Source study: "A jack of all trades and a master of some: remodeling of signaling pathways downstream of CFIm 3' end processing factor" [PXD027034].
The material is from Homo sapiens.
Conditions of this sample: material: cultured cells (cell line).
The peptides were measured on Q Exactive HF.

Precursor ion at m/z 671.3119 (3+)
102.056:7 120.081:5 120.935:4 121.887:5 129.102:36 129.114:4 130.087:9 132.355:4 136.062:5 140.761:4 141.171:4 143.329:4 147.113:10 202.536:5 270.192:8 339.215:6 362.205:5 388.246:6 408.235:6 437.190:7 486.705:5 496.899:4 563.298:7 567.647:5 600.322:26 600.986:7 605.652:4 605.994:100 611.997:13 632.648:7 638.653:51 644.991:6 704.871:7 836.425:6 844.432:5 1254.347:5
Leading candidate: no peptide assigned